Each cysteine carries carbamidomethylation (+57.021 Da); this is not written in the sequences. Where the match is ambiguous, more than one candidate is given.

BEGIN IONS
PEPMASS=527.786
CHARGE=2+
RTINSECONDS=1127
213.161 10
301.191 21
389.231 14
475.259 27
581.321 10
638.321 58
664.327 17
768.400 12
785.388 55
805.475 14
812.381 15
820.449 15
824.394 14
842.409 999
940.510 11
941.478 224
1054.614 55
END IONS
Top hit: IVGFYSSGPK
Estimated confidence: very high
Elemental formula: C50H75N11O14
Monoisotopic mass: 1053.5495 Da
Bonds covered: 6 of 9
Protein: 26S proteasome non-ATPase regulatory subunit 7 (AM587_10013243, W2LH43)
Protein's organism: Phytophthora nicotianae
Observed mass: 1053.557 Da
Fragment assignments: y3 at 301.19, y5 at 475.26, y6 at 638.32, y7 at 785.39, y8 at 842.41, y9 at 941.48, b2 at 213.16, y8-H2O at 824.39

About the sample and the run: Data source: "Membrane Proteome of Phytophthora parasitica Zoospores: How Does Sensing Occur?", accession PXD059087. The sample was obtained from Phytophthora nicotianae. Experimental condition: material: zoospore flagella membrane fraction; time: zoospore stage; medium: V8 liquid medium, then 2% water agar for 7 days, zoospores released in water; extract: membrane-enriched (Mem-PER), SDS-PAGE gel band in-gel tryptic digest. Proteins were subjected to digestion with trypsin. What were the spectra measured on? timsTOF Pro.